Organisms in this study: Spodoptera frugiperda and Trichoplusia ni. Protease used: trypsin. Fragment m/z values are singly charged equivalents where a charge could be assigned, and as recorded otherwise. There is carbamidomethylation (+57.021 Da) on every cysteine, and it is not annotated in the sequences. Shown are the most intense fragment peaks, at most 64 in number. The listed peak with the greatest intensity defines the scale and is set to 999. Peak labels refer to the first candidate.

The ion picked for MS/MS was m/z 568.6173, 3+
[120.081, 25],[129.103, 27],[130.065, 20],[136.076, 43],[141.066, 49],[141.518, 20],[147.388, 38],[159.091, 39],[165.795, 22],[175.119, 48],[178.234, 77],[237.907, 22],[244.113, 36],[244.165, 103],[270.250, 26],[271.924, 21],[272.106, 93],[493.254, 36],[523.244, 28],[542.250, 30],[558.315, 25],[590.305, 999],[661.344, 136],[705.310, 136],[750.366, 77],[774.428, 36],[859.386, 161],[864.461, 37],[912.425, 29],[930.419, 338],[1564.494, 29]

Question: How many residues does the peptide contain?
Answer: 16 residues.

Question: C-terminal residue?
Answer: Arginine, symbol R.

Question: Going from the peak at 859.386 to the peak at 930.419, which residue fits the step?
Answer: Difference 71.033, in line with alanine (A) (residue mass 71.037).

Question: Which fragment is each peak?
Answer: y1+ 175.119, y4+ 493.254, y5+ 590.305, y6+ 661.344, y7+ 774.428, b5+ 542.250, b6+ 705.310, b8+ 859.386, b9+ 930.419, immonium F 120.081, immonium Y 136.076

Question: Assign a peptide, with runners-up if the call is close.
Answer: TPVDEYPGALAPFNGR
Probability: 0.99

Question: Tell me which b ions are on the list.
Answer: b5, b6, b8 and b9.

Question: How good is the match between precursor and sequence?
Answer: The m/z should be 568.6178 in theory, so the error is -0.8 ppm.